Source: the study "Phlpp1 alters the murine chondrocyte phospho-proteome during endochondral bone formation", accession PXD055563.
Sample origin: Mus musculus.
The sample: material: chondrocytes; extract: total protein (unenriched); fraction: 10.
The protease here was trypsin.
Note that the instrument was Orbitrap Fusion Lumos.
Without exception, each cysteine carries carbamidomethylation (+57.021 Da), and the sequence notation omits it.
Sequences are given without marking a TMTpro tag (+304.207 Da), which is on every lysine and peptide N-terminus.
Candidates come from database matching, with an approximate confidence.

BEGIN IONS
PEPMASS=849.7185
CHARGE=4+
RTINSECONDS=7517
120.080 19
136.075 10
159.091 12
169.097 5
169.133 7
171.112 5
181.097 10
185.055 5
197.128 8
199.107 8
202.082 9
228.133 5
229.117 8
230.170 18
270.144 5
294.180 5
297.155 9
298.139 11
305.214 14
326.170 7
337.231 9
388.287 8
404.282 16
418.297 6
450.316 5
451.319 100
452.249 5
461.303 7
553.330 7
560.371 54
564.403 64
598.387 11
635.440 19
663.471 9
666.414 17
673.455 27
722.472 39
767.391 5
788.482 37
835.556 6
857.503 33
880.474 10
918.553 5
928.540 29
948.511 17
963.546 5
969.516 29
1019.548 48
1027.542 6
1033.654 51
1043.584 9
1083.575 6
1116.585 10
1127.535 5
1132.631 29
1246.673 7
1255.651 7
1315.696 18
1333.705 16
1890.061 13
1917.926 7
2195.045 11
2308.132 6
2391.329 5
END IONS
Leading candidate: VGVLDCALNSVTADSEINSLPTISALK, 0.99
Mods: only the fixed ones | Chemical formula: C135[13C]14H253N33[15N]4O49S | Calculated mass: 3394.8515 Da | Precursor mass error: -1.9 ppm | Share of listed intensity explained: 61% | Backbone bonds with an ion: 16 of 26 | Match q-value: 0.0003 | Protein's organism: Mus musculus | Measured neutral mass: 3394.845 Da
Ions assigned: 171.112 -> int(PT-CO); 181.097 -> int(PT-H2O); 199.107 -> int(PT); 202.082 -> int(NS); 228.133 -> int(LN); 229.117 -> int(LD); 305.214 -> whole tag; 404.282 -> b1; 451.319 -> y1; 461.303 -> b2; 560.371 -> b3; 564.403 -> y2; 635.440 -> y3; 673.455 -> b4; 722.472 -> y4; 788.482 -> b5; 835.556 -> y5; 948.511 -> b6; 1019.548 -> b7; 1033.654 -> y7; 1132.631 -> b8; 1246.673 -> b9; 1315.696 -> b10-H2O; 1333.705 -> b10